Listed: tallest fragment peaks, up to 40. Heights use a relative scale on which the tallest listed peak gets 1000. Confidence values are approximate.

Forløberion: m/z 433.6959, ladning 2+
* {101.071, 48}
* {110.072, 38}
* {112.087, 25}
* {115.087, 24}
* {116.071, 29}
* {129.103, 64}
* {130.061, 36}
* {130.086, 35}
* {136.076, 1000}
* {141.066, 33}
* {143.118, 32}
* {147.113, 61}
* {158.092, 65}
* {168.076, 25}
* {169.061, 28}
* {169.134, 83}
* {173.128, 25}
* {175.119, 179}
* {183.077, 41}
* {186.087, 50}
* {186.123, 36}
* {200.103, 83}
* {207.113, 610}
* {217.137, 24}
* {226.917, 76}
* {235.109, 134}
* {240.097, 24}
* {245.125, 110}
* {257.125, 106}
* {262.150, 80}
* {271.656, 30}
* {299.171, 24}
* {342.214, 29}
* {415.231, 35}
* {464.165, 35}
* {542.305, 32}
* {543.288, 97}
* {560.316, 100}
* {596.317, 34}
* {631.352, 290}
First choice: ANSIQGC(mmts)K (probable)
Modified residues: methylthio (MMTS) blocking on C7
Matched intensity: 13%
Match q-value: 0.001
Order not shown by the fragments: A1-N2, S3-C7
Annotation:
a3 245.13
a2 158.09
y1-H2O 129.10
y1 147.11
b2 186.09
immonium Q 101.07
y1-NH3 130.09
y4-NH3 464.17
b2-NH3 169.06
b2-H2O 168.08

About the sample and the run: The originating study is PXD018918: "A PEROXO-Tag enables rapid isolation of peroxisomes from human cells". The sample was prepared from Homo sapiens. Experimental condition: strain: HEK293T; material: whole-cell lysate; extract: none (whole-cell digest); pool: Control-PEROXO and HA-PEROXO cells combined, high pH fractionated. Proteolysis: trypsin. Spectra from Q Exactive HF-X.